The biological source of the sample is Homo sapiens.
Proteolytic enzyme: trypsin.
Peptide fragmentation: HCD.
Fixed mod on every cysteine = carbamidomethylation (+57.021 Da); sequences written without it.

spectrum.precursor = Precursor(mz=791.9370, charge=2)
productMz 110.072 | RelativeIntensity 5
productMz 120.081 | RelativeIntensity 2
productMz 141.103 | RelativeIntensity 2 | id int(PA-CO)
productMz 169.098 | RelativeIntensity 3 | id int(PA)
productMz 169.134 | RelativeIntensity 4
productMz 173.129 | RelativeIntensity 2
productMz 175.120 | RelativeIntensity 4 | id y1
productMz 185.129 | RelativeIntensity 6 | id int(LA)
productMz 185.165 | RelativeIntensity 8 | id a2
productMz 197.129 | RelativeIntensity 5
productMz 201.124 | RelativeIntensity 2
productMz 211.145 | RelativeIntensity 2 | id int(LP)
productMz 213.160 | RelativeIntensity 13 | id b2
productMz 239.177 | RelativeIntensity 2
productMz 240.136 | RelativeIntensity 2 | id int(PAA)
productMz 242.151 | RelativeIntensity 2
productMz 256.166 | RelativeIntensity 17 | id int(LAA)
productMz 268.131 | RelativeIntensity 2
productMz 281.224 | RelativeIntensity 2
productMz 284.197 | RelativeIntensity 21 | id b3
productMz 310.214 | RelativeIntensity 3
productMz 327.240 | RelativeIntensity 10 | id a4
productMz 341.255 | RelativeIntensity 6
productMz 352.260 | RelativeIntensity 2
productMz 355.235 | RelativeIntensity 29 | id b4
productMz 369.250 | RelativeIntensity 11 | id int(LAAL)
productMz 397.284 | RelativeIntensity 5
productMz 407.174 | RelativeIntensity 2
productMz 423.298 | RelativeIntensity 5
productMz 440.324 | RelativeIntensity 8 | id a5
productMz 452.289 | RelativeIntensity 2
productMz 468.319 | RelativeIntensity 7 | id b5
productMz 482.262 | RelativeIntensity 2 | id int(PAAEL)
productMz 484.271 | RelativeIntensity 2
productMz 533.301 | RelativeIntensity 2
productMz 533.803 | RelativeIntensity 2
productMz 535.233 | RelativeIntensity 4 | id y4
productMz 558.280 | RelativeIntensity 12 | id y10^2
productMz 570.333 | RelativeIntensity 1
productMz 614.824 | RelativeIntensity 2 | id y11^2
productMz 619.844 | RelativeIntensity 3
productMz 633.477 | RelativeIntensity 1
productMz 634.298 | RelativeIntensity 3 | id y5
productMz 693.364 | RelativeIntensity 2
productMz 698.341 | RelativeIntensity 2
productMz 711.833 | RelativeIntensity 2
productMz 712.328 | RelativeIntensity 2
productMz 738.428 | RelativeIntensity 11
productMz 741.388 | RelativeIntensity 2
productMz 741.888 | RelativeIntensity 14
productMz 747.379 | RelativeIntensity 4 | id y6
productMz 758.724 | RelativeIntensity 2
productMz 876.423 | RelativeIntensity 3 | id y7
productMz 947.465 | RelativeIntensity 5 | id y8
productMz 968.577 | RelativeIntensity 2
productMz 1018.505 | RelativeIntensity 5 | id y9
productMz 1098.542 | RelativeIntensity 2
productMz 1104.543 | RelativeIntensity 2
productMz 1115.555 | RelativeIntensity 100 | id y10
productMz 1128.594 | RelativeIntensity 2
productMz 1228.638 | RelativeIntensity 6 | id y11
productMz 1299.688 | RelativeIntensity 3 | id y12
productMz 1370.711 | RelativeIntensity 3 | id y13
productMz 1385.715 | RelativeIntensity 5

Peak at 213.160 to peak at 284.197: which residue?
Subtraction gives 71.037, which matches the residue mass of alanine (A) (71.037).

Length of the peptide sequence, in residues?
Peptide length = 15 residues.

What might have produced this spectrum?
VLAALPAAELVQ[Deamidated]ACR 0.99

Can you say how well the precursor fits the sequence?
theoretical_mz=791.9347; error=+2.9 ppm.

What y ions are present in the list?
y1, y4, y5, y6, y7, y8, y9, y10, y11, y12 and y13.